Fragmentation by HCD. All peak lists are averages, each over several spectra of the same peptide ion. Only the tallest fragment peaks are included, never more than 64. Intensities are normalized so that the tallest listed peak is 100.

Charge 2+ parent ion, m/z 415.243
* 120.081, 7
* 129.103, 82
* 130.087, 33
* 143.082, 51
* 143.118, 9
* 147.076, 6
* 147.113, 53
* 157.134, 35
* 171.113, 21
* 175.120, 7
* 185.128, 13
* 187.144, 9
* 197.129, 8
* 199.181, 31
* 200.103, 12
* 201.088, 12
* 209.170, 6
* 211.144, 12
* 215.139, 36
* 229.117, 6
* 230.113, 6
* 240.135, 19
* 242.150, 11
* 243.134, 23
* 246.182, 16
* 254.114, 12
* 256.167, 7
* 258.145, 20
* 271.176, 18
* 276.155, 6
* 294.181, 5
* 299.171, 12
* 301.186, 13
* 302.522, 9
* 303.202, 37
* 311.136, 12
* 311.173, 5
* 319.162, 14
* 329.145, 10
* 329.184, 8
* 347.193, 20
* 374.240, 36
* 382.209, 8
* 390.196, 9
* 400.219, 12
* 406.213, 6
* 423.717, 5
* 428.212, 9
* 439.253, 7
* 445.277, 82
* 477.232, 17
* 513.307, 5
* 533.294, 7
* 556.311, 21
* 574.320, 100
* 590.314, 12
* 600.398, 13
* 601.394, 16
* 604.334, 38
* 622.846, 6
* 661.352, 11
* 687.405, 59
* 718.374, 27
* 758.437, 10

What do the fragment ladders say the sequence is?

The neutral mass is 828.471 Da for the 2+ precursor at m/z 415.243.

y-ion series, C-terminus onward, starting at 19.018 (water plus a proton):
y1 147.113: +128.095 = K
y2 246.182: +99.069 = V
y3 303.202: +57.020 = G
y4 374.240: +71.038 = A
y5 445.277: +71.037 = A
y6 574.320: +129.043 = E
y7 687.405: +113.085 = L/I
y8 758.437: +71.032 = A
Between the last y ion and the whole peptide (MH+): 71.04 = A

From a start of one proton (1.007), the b ions read from the N-terminal end:
b2 143.082: +142.075 = perhaps A + A
b3 256.167: +113.085 = L/I

AALEAAGVK, calculated mass 828.471 Da, is the peptide that was matched. The masses do not tell L from I, so that choice is not read from the ladders.

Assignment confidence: very high, 99%
Peak annotations: 147.113 is y(1), 246.182 is y(2), 303.202 is y(3), 374.240 is y(4), 445.277 is y(5), 574.320 is y(6), 687.405 is y(7), 758.437 is y(8), 143.082 is b(2), 256.167 is b(3), 129.103 is y(1)-H2O, 130.087 is y(1)-NH3, 556.311 is y(6)-H2O, 157.134 is internal AL-CO, 185.128 is internal AL, 200.103 is internal AAG, 201.088 is internal EA, 215.139 is internal LE-CO, 243.134 is internal LE, 299.171 is internal AAGV, 329.145 is internal EAAG